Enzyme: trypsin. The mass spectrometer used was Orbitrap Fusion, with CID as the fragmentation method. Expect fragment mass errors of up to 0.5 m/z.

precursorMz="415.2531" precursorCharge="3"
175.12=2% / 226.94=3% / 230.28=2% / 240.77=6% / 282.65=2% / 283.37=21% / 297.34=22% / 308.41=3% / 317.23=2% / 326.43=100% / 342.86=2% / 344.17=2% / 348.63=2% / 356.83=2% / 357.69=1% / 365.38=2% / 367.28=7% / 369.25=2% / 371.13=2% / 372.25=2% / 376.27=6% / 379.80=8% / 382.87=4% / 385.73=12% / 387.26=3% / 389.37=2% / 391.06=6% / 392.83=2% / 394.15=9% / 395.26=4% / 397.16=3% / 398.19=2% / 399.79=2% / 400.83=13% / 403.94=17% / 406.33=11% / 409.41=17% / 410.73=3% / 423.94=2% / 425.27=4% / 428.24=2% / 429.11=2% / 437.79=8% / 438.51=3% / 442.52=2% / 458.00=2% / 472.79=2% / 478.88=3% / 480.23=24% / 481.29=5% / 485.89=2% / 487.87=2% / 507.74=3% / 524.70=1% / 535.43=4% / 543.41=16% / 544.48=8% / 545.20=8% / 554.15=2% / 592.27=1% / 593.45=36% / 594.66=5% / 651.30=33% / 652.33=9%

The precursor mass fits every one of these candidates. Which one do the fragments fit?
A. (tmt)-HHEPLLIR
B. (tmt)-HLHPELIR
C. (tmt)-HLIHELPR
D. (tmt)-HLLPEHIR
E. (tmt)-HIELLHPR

Select D ((tmt)-HLLPEHIR). b and y ion matches: 8 for A, 9 for B, 12 for C, 14 for D and 7 for E.

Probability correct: 99%
Ions assigned:
mz,ion
297.34,b3++
326.43,y5++
367.28,b1
382.87,y6++
409.41,precursor-H2O+++
425.27,y3
478.88,b6++
480.23,b2
481.29,b2 isotope
535.43,b7++
593.45,b3
651.30,y5
652.33,y5 isotope